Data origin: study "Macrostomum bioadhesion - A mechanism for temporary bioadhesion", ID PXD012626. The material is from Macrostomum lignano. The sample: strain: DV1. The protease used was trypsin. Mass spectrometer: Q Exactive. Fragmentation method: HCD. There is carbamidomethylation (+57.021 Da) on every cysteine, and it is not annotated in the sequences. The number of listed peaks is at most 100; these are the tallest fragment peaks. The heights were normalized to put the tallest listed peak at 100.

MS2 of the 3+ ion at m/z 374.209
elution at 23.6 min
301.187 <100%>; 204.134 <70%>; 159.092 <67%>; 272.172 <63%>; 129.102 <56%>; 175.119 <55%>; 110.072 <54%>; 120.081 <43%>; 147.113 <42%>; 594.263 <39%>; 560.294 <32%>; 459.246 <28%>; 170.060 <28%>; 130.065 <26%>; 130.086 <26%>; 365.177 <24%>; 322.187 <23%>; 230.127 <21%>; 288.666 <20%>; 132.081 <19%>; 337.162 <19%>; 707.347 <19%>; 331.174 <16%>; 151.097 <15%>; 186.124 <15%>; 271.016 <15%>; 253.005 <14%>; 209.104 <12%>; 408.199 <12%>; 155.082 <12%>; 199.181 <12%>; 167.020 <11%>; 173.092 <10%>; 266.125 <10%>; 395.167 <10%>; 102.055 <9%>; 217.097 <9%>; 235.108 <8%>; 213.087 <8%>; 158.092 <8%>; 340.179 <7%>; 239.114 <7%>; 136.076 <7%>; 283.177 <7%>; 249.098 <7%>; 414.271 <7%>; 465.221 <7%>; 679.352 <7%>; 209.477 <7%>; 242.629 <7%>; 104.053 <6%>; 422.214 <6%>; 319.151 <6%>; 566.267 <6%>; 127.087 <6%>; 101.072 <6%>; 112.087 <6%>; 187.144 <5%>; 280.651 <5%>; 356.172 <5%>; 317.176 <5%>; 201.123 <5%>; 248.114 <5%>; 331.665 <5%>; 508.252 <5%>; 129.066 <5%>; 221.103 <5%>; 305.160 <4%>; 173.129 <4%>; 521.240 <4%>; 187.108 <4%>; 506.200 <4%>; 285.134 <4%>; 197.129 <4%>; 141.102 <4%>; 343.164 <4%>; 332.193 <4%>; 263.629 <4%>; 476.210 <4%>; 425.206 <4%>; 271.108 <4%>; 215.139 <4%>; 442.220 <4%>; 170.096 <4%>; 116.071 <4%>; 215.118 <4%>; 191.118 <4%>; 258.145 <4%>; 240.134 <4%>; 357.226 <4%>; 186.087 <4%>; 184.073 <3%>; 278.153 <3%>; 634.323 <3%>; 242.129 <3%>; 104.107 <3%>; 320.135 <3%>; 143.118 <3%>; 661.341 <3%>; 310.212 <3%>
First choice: AQHAGELIPGK, 0.99
Matched intensity: 42% | Measured neutral mass: 1119.605 Da
Annotated peaks: y3 = 301.187, y2 = 204.134, y1-H2O = 129.102, imm H = 110.072, y1 = 147.113, b6 = 594.263, b9++ = 459.246, y1-NH3 = 130.086, b3 = 337.162, b7 = 707.347, y3++ = 151.097, y2-H2O = 186.124, b4 = 408.199, int(HAG) = 266.125, int(HAGE) = 395.167, imm E = 102.055, y3-H2O = 283.177, y4 = 414.271, b5 = 465.221, a7 = 679.352, b3-H2O = 319.151, a6 = 566.267, imm Q = 101.072, y2-NH3 = 187.108, b3-NH3 = 320.135